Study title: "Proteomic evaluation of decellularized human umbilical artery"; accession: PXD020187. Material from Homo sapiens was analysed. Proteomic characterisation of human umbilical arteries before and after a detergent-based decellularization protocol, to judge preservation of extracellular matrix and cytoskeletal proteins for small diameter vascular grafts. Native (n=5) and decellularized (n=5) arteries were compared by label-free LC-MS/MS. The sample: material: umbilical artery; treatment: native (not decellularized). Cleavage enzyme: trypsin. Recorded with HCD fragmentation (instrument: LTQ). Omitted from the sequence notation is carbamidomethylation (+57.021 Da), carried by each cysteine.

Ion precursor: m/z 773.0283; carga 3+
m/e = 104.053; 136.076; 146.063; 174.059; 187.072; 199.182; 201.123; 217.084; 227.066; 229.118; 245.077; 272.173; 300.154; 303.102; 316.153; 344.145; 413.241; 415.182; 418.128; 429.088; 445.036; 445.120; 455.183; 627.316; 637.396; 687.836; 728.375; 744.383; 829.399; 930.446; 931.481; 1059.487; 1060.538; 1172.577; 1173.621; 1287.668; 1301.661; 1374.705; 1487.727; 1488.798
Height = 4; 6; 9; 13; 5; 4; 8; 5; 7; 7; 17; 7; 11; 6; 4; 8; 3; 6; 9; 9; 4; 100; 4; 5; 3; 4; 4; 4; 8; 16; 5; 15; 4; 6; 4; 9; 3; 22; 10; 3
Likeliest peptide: (ac)-MEDLDALLSDLETTTSHMPR, fairly confident
Elemental formula: C96H157N25O37S2 | Mass error: +0.7 ppm | Explained intensity: 35% | Backbone bonds with an ion: 9 of 19 | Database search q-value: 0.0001 | Taxon: Homo sapiens | Order taken from the database: L4-L7, L8-D10, T14-M18, P19-R20
Ion assignments:
  930.446 y8+
  1059.487 y9+
  174.059 b1+
  300.154 internal-LDA
  1487.727 y13+
  146.063 a1+
  418.128 b3+
  344.145 internal-DLD
  829.399 y7+
  272.173 y2+
  303.102 b2+
  1172.577 y10+
  415.182 internal-DLDA
  316.153 internal-LSD
  104.053 Imm-M
  413.241 internal-LDAL